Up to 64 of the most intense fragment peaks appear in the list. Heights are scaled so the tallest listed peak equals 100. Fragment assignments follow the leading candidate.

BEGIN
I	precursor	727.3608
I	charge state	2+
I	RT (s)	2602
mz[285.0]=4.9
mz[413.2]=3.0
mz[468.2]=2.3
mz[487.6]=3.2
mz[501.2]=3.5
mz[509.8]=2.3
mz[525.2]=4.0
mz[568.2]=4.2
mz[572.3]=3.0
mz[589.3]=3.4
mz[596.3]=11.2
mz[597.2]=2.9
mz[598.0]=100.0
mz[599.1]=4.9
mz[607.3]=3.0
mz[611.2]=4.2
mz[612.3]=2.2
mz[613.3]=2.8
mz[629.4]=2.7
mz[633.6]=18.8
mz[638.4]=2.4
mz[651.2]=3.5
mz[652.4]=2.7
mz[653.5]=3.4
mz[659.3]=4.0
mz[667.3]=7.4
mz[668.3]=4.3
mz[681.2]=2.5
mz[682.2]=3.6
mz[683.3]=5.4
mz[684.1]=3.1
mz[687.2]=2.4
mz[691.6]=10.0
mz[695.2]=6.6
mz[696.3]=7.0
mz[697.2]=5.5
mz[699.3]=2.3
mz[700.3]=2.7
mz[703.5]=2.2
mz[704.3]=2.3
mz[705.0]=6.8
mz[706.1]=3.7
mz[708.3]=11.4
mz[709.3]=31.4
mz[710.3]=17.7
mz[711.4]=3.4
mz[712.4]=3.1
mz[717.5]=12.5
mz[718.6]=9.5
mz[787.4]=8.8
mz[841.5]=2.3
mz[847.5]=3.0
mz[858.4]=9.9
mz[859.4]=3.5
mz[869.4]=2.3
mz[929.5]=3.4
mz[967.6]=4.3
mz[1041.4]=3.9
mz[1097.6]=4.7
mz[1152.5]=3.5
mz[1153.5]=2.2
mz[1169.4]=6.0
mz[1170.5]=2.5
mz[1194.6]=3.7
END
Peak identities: y(14)²⁺ 598.0 | y(15)²⁺ 633.6 | b(7) 596.3 | y(10) 858.4 | y(9) 787.4 | b(8) 667.3 | y(13) 1097.6 | b(8) isotope 668.3 | y(7) 659.3 | b(6) 525.2 | y(14) 1194.6 | y(10) isotope 859.4 | y(5) 501.2 | y(11) 929.5 | y(6) 572.3 | b(7) isotope 597.2 | y(10)-NH3 841.5
Peptide call: GMAPPAAAGASAPEGAK, 0.99
Molecular formula: C61H100N18O21S | Calculated monoisotopic mass: 1452.7031 Da | Intensity explained: 45% | Bonds covered: 9 of 16 | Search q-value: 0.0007 | Observed mass: 1452.707 Da

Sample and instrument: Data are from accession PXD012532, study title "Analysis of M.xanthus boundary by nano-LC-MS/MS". In terms of species, the sample is from Myxococcus xanthus DK 1622. Sample details: strain: DK1622; material: colony cells from interaction zone; medium: CTT agar (1.5%); pairing: wild type with wild type (non-boundary); genotype: wild type. Protease: trypsin. Spectra were acquired by CID fragmentation; the instrument was LTQ Orbitrap Velos. MS2 resolution: low (0.5 m/z tolerance).